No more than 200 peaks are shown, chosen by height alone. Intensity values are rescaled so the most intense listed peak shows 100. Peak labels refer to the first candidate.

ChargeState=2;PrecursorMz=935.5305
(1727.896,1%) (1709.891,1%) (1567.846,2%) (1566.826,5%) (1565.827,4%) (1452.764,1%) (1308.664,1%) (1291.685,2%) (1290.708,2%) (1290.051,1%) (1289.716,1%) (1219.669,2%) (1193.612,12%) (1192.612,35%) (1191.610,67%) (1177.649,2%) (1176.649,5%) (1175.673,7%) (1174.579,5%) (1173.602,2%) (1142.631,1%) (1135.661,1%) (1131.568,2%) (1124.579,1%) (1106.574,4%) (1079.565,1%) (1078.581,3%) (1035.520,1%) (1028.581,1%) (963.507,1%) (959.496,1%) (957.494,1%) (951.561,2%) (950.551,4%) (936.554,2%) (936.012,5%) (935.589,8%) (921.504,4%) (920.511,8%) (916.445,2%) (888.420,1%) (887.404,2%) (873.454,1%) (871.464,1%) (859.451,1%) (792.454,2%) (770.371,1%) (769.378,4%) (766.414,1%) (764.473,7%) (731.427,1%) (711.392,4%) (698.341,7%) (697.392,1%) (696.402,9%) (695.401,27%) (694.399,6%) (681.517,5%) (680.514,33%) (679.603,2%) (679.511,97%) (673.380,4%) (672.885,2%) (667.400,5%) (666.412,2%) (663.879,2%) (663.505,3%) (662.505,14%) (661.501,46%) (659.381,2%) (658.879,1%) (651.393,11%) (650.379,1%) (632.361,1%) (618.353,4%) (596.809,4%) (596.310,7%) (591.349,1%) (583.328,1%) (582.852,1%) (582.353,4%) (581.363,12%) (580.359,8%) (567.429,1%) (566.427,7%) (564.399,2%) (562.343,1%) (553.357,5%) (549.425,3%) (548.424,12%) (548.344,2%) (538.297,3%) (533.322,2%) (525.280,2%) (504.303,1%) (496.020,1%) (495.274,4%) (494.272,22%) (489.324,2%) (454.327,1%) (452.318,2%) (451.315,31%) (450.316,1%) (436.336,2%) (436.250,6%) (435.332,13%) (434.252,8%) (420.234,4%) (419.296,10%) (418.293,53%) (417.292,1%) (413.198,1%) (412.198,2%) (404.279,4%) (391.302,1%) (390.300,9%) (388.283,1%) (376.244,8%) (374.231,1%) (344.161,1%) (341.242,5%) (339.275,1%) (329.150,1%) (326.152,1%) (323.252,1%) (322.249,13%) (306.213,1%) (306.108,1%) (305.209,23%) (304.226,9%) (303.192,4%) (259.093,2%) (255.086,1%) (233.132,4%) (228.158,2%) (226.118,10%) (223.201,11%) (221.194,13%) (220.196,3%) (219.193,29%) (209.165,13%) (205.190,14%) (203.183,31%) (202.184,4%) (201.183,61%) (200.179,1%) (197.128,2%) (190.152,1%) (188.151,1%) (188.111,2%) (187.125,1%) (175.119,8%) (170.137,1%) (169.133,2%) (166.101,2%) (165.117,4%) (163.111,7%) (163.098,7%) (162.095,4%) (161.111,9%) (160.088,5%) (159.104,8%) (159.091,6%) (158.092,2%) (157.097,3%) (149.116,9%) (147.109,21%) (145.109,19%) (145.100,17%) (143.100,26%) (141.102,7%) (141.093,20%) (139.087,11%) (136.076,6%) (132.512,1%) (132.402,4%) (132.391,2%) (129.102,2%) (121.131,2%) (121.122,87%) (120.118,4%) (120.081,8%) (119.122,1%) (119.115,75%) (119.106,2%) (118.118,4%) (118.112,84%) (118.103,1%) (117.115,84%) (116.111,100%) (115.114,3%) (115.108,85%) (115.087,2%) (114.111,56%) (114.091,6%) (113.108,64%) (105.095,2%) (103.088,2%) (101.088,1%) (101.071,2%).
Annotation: 101.071: immonium Q | 113.108: reporter ion | 114.111: reporter ion | 115.108: reporter ion | 115.114: reporter ion | 116.111: reporter ion | 117.115: reporter ion | 118.103: reporter ion | 118.112: reporter ion | 118.118: reporter ion | 119.106: reporter ion | 119.115: reporter ion | 119.122: reporter ion | 120.118: reporter ion | 121.122: reporter ion | 136.076: immonium Y | 159.091: immonium W | 305.209: cleaved tag | 306.213: cleaved tag iso1 | 390.300: a1 | 391.302: a1 iso1 | 418.293: b1 | 419.296: b1 iso1 | 451.315: y1 | 452.318: y1 iso1 | 553.357: a2 | 562.343: y2-H2O | 580.359: y2 | 581.363: b2 | 651.393: y3 | 667.400: a3 | 695.401: b3 | 696.402: b3 iso1 | 764.473: y4 | 792.454: b4 | 920.511: b5 | 950.551: y5 | 951.561: y5 iso1 | 1106.574: b6 | 1175.673: y7 | 1219.669: b7 | 1289.716: y8 | 1290.708: b8 | 1452.764: y9
Proposed sequence: (itraq8)-LYNPQWLAEK(itraq8)
Match confidence: 99%
Mods: an iTRAQ 8-plex tag on the N-terminus and an iTRAQ 8-plex tag on K10; Chemical formula: C74[13C]14H136N20[15N]2O22; Monoisotopic mass: 1869.0610 Da; Explained intensity: 47%; From protein: cysteine synthase (cysM, B0JSI1); Species: Microcystis aeruginosa; Residues whose order the peaks leave open: none

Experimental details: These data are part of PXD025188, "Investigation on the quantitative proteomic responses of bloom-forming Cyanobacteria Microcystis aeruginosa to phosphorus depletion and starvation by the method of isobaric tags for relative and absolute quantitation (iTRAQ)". Material from Microcystis aeruginosa was analysed. Sample details: strain: FACHB-905; material: cells; medium: BG-11 with varied phosphorus; time: 7 days; mixed conditions: phosphorus 5.4 mg/L (2 replicates), 0.054 mg/L (3 replicates), 0 mg/L (3 replicates); fraction: SCX fraction 6. Cleavage enzyme: trypsin. Instrument: Q Exactive HF (fragmentation by HCD).